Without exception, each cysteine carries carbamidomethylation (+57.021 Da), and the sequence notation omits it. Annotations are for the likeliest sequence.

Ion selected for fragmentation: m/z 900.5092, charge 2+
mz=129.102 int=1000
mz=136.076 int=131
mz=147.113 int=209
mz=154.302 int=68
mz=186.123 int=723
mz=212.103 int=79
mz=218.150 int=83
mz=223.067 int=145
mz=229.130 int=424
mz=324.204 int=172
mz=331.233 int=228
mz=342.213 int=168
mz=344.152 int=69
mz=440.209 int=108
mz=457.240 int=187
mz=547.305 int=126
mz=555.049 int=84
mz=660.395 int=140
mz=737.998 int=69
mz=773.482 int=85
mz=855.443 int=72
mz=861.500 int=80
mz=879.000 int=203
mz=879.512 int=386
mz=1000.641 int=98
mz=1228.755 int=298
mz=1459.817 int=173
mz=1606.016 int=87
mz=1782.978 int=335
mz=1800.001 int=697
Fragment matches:
y1 147.113
y2 218.150
y3 331.233
y5 547.305
y6 660.395
y7 773.482
y9 1000.641
y11 1228.755
b2 229.130
b3 342.213
b4 457.240
y1-H2O 129.102
b2-NH3 212.103
b3-H2O 324.204
b4-NH3 440.209
parent 1800.001
Assignment: (carb)-GKIDDLDVKILSELAK
Certainty: 0.85
Molecular formula: C79H138N20O27
Theoretical neutral mass: 1799.0040 Da
Mass error: -0.1 ppm
Matched intensity: 61%
Cleavages seen: 11 of 15
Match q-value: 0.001
Source protein: Putative transcriptional regulator, AsnC family (NVIE_024360, A0A060HT92)
Location: 2-17
Protein's organism: Nitrososphaera viennensis
Neutral mass: 1799.004 Da
Order not fixed by the main ion series: G1-K2, L6-D7, V8-K9, S12-E13

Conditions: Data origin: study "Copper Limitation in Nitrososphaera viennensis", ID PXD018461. Biological source: Nitrososphaera viennensis EN76. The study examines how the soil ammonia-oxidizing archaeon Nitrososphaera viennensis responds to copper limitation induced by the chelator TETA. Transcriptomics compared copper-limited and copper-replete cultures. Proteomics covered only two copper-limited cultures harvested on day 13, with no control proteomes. Protein digestion was performed with trypsin. Run on Q Exactive Plus. Fragment m/z values are singly charged equivalents where a charge could be assigned, and as recorded otherwise.